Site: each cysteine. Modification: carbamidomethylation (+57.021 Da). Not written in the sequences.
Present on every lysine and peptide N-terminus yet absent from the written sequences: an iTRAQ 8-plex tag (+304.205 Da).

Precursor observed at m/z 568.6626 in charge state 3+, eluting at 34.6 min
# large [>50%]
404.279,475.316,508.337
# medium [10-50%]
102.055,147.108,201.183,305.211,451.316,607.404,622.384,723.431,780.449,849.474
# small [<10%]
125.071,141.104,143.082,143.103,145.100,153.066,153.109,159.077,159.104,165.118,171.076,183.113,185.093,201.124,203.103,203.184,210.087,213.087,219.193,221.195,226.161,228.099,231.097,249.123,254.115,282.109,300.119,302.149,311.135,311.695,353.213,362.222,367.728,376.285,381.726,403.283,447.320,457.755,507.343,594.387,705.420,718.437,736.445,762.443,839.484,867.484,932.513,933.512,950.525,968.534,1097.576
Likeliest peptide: VAFTGSTEVGK (prob. 99%)
Modifications: only the fixed ones
Formula: C62[13C]14H126N18[15N]2O23
Backbone bonds with an ion: 10 of 10
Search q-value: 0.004
Order not shown by the fragments: none
Peak annotations: y1 +K at 451.316, y1(2+) at 226.161, y2 +G at 508.337, y3 +V at 607.404, y4 +E at 736.445, b1 +V at 404.279, b2 +A at 475.316, b3 +F at 622.384, b4 +T at 723.431, b5 +G at 780.449, b6 +S at 867.484, b7 +T at 968.534, b8 +E at 1097.576, y4-18 at 718.437, b4-18 at 705.420, b5-18 at 762.443, b6-18 at 849.474, b7-18 at 950.525, a1 at 376.285, a2 at 447.320, a3 at 594.387, a6 at 839.484, TG internal at 159.077, TE-28 internal at 203.103, TE-18 internal at 213.087, TE internal at 231.097, FT internal at 249.123, immonium E at 102.055, whole tag at 305.211

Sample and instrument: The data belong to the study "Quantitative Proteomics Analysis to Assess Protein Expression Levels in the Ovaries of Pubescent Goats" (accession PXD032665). The specimen is from Capra hircus. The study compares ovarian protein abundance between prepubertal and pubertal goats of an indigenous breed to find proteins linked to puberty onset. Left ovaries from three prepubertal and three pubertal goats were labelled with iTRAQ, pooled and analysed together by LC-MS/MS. Cleaved with trypsin. Data acquired on Q Exactive HF.